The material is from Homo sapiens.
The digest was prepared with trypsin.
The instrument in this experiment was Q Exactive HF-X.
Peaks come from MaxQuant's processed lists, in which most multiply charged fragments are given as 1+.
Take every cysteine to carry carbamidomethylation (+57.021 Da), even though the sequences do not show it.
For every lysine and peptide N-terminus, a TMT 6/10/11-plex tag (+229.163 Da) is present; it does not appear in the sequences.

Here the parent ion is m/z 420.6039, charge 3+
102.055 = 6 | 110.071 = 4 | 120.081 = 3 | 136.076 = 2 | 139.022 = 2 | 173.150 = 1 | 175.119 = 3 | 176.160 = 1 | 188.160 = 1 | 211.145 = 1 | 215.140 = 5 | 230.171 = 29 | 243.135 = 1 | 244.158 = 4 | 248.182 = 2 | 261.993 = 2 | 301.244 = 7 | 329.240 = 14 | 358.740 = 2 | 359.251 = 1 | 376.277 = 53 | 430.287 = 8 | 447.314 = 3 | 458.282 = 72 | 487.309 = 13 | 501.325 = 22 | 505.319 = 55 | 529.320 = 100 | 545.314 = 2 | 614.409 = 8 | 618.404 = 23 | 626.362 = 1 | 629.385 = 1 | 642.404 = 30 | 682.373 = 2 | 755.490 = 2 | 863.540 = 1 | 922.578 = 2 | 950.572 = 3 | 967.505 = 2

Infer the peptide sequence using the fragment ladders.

Taking the precursor at m/z 420.6039 with its charge of 3+, we get a neutral mass of 1258.790 Da.

y ladder, read from the C-terminal end, beginning with water plus a proton (19.018):
y1 376.277: +357.259 = K(+229.16)
y2 505.319: +129.042 = E
y3 618.404: +113.085 = L/I
Intact peptide (MH+) less the final y ion: 641.39 = a gap of unknown composition

b series read N-terminus first; origin at a proton (1.007):
b1 329.240: +328.233 = V with the terminal +229.16
b2 458.282: +129.042 = E
b3 529.320: +71.038 = A
b4 642.404: +113.084 = L/I
b5 755.490: +113.086 = L/I
How far from the last b ion to MH+ minus water? 486.30 = a gap that may be E + K(+229.16) (this step gives no order)

The peptide comes out as VEAILEK, calculated mass 1258.790 Da. Note that the steps do not separate L from I.

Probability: 0.99
Assigned peaks:
ion	m/z
b_3	529.320
b_2	458.282
y_2	505.319
y_1	376.277
b_4	642.404
cleaved tag	230.171
y_3	618.404
a_3	501.325
b_1	329.240
y_2-H2O	487.309
a_4	614.409
a_2	430.287
a_1	301.244
imm(E)	102.055
int. LE-CO	215.140
y_2-H2O 2+	244.158
b_5	755.490
int. LE	243.135
y_1-NH3	359.251